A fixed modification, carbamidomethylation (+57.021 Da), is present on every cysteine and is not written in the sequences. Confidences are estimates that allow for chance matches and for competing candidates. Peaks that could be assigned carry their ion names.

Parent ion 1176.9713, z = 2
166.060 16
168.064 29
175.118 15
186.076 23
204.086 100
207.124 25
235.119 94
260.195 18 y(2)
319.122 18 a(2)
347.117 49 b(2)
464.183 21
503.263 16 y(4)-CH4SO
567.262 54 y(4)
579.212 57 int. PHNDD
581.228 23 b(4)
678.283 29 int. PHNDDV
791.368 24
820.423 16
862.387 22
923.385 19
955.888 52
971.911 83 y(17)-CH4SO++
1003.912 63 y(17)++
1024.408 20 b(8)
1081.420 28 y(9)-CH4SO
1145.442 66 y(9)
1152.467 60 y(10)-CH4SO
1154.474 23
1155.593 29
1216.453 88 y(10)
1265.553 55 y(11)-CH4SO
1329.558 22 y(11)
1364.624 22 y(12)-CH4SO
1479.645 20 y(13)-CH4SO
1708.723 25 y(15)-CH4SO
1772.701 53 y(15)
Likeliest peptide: WCPHNDDVIASCSEDCM[+15.9949]IK - 0.90
Elemental formula: C95H145N27O35S4 | Theoretical neutral mass: 2351.9279 Da | Precursor error: +0.1 ppm | Organism: Dreissena polymorpha

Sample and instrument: Source species: Dreissena polymorpha. Enzyme used for proteolysis: trypsin. Instrument used: Q Exactive.